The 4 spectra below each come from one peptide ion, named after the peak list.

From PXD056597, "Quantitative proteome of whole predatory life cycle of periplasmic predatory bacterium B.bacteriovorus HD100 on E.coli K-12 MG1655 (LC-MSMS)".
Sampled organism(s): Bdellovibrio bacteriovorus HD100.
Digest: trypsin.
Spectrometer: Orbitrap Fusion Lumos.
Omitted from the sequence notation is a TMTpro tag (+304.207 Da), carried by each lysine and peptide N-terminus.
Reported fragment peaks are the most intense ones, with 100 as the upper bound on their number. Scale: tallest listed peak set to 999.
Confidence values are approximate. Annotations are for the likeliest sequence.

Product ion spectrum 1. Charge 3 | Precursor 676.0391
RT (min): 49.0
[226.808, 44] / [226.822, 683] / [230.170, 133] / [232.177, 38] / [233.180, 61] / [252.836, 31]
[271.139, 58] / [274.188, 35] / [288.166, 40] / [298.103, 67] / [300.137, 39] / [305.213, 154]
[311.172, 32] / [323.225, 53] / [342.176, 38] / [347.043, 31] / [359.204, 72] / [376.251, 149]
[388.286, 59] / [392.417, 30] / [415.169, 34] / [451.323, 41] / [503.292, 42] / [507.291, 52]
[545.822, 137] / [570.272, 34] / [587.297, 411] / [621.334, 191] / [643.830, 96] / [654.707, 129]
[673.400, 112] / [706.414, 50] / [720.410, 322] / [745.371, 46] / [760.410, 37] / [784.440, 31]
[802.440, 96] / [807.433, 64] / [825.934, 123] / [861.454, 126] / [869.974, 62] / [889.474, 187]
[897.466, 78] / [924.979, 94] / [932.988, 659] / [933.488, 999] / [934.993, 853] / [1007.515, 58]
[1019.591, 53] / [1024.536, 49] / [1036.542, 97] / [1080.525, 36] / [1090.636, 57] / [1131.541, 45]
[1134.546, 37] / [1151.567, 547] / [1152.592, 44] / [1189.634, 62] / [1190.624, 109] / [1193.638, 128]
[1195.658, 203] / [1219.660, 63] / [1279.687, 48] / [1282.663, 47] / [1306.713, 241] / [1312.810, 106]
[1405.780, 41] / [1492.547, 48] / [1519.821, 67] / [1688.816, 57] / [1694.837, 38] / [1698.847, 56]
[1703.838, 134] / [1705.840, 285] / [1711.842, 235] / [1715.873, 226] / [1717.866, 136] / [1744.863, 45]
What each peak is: {"y(2) +P[Oxidation]R": 288.17, "y(3) +A": 359.20, "y(5) +PM": 587.30, "y(6) +K": 1019.59, "y(7) +A": 1090.64, "y(7) 2+": 545.82, "y(9) +SE": 1306.71, "y(10) +V": 1405.78, "y(11) +N": 1519.82, "y(11) 2+": 760.41, "y(12) 2+ +M": 825.93, "b(1) +A": 376.25, "b(2) +M": 507.29, "b(3) +N": 621.33, "b(4) +V": 720.41, "b(5) +S": 807.43, "b(7) +EA": 1007.52, "b(11) 2+": 869.97, "y(2)-NH3": 271.14, "y(3)-NH3": 342.18, "y(5)-NH3": 570.27, "PMA internal": 300.14, "cleaved tag": 305.21}
Candidate sequences:
1) AMNVSEAKPMAP[Oxidation]R - 0.95
Modifications: oxidation on P12; Chemical formula: C74[13C]14H150N20[15N]4O25S2; Bonds covered: 10 of 12; Protein: Putative RNA-binding protein (rbpA, Q6MN64); Organism: Bdellovibrio bacteriovorus

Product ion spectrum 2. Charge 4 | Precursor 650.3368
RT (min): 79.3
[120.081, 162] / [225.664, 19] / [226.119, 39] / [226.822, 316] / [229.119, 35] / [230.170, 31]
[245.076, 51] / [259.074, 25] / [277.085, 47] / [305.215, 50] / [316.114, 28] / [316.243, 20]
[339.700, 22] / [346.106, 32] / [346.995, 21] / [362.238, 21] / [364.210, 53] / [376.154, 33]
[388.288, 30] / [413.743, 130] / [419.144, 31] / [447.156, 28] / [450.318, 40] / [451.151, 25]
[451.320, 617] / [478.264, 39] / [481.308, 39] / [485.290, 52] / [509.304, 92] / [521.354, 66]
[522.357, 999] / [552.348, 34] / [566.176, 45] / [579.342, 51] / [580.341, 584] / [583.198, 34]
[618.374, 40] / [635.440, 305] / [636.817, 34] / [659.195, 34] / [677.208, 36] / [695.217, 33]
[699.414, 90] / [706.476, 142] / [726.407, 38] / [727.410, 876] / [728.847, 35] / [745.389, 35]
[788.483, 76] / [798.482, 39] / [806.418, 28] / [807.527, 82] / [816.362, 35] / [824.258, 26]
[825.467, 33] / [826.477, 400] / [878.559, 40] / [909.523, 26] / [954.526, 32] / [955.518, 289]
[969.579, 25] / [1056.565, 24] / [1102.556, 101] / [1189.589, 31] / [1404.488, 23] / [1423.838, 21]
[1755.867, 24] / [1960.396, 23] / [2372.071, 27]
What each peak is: {"y(1) +K": 451.32, "y(2) +A": 522.36, "y(3) +I": 635.44, "y(4) +A": 706.48, "y(5) +T": 807.53, "y(6) +A": 878.56, "b(1) +G": 362.24, "b(2) +F": 509.30, "b(3) +A": 580.34, "b(4) +F": 727.41, "b(5) +V": 826.48, "b(6) +E": 955.52, "b(7) +M[Oxidation]": 1102.56, "b(8) +S": 1189.59, "a(2)": 481.31, "a(3)": 552.35, "a(4)": 699.41, "a(5)": 798.48, "VE internal": 229.12, "DE internal": 245.08, "EM[Oxidation]-H2O internal": 259.07, "EM[Oxidation] internal": 277.09, "DEA internal": 316.11, "VEM[Oxidation] internal": 376.15, "STDD internal": 419.14, "M[Oxidation]STD internal": 451.15, "immonium F": 120.08, "cleaved tag": 305.22}
Candidate sequences:
1) GFAFVEM[Oxidation]STDDEAATAIAK - 0.99
Modifications: oxidation on M7; Chemical formula: C102[13C]14H182N22[15N]4O38S; Bonds covered: 14 of 18; Protein: Putative RNA-binding protein (rbpA, Q6MN64); Organism: Bdellovibrio bacteriovorus

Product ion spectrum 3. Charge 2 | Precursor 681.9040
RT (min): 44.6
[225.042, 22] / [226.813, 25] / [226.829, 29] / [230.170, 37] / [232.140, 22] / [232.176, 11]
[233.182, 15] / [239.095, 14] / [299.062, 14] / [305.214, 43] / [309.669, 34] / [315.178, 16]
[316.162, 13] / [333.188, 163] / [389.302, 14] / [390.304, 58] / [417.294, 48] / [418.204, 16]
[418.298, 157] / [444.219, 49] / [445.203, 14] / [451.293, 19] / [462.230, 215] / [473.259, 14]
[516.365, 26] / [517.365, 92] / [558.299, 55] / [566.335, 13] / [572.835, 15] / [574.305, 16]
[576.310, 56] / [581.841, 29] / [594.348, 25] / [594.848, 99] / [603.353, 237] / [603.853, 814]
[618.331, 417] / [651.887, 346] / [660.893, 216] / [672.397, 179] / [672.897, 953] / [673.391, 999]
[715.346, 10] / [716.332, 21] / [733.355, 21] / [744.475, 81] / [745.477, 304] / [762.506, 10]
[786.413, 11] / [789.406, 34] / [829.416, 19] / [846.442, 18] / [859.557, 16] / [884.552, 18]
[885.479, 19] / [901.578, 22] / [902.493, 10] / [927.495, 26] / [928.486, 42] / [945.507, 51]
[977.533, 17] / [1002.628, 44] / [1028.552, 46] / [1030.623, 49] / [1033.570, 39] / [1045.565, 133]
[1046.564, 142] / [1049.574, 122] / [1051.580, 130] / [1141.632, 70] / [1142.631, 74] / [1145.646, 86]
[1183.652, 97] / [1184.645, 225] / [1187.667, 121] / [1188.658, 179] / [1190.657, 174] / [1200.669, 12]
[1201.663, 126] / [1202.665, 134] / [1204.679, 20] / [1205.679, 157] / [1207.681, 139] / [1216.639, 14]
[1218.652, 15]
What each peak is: {"y(2) +GR": 232.14, "y(3) +T": 333.19, "y(4) +E": 462.23, "y(5) +R": 618.33, "y(5) 2+": 309.67, "y(6) +D": 733.36, "y(7) +I": 846.44, "y(8) +V": 945.51, "y(8) 2+": 473.26, "b(1) +I": 418.30, "b(2) +V": 517.37, "b(4) +ID": 745.48, "b(5) +R": 901.58, "b(5) 2+": 451.29, "b(6) +E": 1030.62, "b(7) 2+ +T": 566.34, "b(8) 2+ +G": 594.85, "y(3)-H2O": 315.18, "y(3)-NH3": 316.16, "y(4)-H2O": 444.22, "y(4)-NH3": 445.20, "y(6)-H2O": 715.35, "y(6)-NH3": 716.33, "y(7)-NH3": 829.42, "y(8)-H2O": 927.50, "y(8)-NH3": 928.49, "b(5)-NH3": 884.55, "a(1)": 390.30, "a(6)": 1002.63, "parent-H2O 2+": 672.90, "parent-NH3 2+": 673.39, "cleaved tag": 305.21}
Candidate sequences:
1) IVIDRETGR - 0.99
Modifications: only the fixed ones; Chemical formula: C52[13C]7H104N16[15N]2O18; Bonds covered: 8 of 8; Protein: Putative RNA-binding protein (rbpA, Q6MN64); Organism: Bdellovibrio bacteriovorus

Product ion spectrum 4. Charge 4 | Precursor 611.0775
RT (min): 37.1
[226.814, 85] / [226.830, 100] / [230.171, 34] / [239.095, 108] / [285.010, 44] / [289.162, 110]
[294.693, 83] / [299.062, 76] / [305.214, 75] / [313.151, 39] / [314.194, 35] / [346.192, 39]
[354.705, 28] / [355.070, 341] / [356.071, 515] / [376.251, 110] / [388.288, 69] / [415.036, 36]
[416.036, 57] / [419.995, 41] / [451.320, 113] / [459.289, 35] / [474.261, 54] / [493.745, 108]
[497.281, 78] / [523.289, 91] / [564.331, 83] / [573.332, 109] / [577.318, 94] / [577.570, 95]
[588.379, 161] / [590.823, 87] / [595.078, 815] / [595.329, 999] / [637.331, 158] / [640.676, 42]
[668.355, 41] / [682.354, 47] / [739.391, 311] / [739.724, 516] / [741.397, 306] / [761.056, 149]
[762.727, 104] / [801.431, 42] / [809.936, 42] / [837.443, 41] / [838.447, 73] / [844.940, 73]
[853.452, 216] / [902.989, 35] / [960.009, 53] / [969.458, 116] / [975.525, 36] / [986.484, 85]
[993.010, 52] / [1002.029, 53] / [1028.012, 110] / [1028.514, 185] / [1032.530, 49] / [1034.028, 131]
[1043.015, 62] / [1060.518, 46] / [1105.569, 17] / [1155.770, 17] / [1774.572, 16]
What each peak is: {"y(2) +NR": 289.16, "y(8)": 986.48, "y(8) 2+": 493.75, "y(10) 3+ +AK": 497.28, "y(11) 2+ +E": 809.94, "y(12) 2+ +S": 853.45, "y(13) 2+ +V": 902.99, "y(14) 2+ +N": 960.01, "b(1) +A": 376.25, "b(2) +M[Oxidation]": 523.29, "b(3) +N": 637.33, "y(8)-NH3": 969.46, "y(11)-NH3 2+": 801.43, "y(12)-NH3 2+": 844.94, "b(2)-CH4SO": 459.29, "b(3)-CH4SO": 573.33, "parent-CH4SO 4+": 595.08, "cleaved tag": 305.21, "parent-CH4SO 4+ iso1": 595.33}
Candidate sequences:
1) AM[Oxidation]NVSEAKPM[Oxidation]APRENR - 0.99
Modifications: oxidation on M2 and oxidation on M10; Chemical formula: C89[13C]14H175N27[15N]4O32S2; Bonds covered: 8 of 15; Protein: Putative RNA-binding protein (rbpA, Q6MN64); Organism: Bdellovibrio bacteriovorus